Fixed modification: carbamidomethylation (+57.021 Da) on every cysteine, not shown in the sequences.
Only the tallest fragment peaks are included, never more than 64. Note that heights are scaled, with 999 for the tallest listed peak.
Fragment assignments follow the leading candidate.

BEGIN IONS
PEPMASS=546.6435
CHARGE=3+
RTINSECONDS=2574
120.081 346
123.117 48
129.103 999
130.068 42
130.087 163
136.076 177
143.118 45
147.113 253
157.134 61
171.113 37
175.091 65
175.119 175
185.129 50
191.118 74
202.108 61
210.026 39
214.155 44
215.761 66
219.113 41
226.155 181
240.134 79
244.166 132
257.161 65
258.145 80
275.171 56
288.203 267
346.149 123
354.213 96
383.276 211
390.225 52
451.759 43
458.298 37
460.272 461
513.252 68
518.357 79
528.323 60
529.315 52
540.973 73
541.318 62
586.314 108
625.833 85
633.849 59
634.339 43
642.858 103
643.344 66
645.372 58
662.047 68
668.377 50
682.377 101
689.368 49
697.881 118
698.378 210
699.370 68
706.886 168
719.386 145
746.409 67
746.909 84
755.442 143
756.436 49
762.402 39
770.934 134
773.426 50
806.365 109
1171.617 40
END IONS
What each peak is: 147.113 y1, 275.171 y2, 460.272 y7 2+, 1171.617 y9, 586.314 y9 2+, 642.858 y10 2+, 706.886 y11 2+, 770.934 y12 2+, 226.155 b2, 354.213 b3, 719.386 b6, 625.833 b10 2+, 682.377 b11 2+, 746.409 b12 2+, 129.103 y1-H2O, 130.087 y1-NH3, 257.161 y2-H2O, 258.145 y2-NH3, 451.759 y7-NH3 2+, 633.849 y10-H2O 2+, 634.339 y10-NH3 2+, 697.881 y11-H2O 2+, 698.378 y11-NH3 2+, 540.973 parent-NH3 3+, 120.081 Imm-F, 746.909 b12 2+ isotope
Best candidate: PKQIHDIRDFLQK
ID confidence: 0.99
Modified residues: none
Precursor error: +2.3 ppm
Cleavages seen: 8 of 12
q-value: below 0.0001
Protein match: 60S ribosomal protein L38 (Esi_0164_0030, D7FM71)
Residues: 2-14
Measured neutral mass: 1636.909 Da
Order taken from the database: H5-D6, I7-F10

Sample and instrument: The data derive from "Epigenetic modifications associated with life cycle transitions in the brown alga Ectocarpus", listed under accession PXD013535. The specimen is from Ectocarpus siliculosus. The digestion used trypsin. Spectra were recorded on Q Exactive HF-X using HCD fragmentation.